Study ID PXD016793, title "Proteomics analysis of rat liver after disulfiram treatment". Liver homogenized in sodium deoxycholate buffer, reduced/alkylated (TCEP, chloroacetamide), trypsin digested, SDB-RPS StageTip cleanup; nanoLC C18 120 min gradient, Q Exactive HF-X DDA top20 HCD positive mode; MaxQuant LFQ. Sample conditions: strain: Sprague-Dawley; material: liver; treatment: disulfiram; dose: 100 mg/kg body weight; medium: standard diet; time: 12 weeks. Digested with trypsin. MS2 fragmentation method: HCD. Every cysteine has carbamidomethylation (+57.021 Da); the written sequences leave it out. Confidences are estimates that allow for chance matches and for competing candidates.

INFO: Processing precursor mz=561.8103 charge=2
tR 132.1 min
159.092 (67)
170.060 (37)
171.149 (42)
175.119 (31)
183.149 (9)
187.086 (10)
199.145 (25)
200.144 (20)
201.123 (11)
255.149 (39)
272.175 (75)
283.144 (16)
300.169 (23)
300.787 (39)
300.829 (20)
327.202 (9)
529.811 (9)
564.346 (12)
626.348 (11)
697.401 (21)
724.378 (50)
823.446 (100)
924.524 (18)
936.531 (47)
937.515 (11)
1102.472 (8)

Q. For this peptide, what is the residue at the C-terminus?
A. Arginine (R).

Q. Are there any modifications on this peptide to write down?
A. No modification to report.

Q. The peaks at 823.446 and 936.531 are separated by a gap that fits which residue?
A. With a residue mass of 113.084, leucine or isoleucine (L/I) matches the gap of 113.085.

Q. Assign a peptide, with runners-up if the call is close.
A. WLVCYLLR
Probability: 99%
Runners-up: n/a

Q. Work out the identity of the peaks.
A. 159.092 [imm(W)], 175.119 [y1], 272.175 [a2], 300.169 [b2], 564.346 [y4], 724.378 [y5], 823.446 [y6], 936.531 [y7]

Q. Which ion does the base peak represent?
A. What appears at m/z 823.446 is y6, namely the last 6 residues (VCYLLR), charge 1+.

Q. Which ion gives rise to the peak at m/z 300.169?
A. The signal at m/z 300.169 is annotated b2: the first 2 residues (WL), charge 1+.

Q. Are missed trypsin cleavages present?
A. Missed cleavages: none.